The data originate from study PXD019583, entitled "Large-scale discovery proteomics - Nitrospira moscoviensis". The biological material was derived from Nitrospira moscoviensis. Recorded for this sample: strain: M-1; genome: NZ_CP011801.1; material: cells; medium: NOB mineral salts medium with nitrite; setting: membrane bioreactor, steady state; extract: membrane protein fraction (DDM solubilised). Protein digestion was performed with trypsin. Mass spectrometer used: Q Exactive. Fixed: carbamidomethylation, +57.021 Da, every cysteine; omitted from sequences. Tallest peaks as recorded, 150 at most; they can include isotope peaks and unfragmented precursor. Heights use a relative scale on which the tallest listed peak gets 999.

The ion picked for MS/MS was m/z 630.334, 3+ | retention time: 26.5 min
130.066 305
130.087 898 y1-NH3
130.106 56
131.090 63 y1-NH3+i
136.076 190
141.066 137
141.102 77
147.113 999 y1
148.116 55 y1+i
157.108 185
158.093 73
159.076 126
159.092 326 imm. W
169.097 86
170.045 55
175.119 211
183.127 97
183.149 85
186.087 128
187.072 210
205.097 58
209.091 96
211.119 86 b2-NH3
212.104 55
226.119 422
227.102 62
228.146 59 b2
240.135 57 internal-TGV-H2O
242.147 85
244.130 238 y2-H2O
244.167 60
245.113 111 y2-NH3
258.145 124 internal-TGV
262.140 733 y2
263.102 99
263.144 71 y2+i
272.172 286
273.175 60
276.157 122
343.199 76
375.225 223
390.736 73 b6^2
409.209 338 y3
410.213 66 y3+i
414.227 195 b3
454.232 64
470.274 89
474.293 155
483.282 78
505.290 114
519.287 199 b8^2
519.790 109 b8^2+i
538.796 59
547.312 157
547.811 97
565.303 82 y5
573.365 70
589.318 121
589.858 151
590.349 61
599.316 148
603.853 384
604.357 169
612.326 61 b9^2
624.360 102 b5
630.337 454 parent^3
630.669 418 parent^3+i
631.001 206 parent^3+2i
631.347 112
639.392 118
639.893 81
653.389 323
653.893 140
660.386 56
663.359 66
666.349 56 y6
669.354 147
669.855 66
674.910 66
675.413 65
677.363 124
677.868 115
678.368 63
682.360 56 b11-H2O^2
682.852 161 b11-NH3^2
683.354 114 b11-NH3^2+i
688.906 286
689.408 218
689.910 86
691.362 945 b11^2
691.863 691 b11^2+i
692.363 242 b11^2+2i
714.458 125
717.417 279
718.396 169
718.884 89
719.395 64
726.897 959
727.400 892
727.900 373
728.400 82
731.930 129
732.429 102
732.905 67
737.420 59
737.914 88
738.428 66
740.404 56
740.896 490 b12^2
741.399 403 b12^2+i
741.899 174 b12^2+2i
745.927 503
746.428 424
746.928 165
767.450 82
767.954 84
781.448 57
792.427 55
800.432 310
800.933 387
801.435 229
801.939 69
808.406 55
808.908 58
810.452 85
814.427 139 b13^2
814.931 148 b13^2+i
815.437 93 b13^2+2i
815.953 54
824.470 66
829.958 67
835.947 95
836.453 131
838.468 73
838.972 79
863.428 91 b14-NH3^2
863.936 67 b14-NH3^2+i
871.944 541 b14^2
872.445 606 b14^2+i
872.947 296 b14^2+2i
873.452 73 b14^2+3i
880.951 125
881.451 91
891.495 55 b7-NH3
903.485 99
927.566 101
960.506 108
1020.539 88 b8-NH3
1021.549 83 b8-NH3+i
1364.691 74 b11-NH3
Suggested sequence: RAWPIRQEWTGVFDK
Posterior probability: 99%
Modified residues: none
Elemental formula: C88H129N25O22
Theoretical neutral mass: 1887.9744 Da
Intensity explained: 44%
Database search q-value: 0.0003
Source protein: ATP synthase gamma chain (atpG, A0A0K2G6Y5)
Protein positions: 129-143
Organism: Nitrospira moscoviensis
Neutral mass: 1887.980 Da
Stretches of unproven order: R1-A2, P4-I5, Q7-E8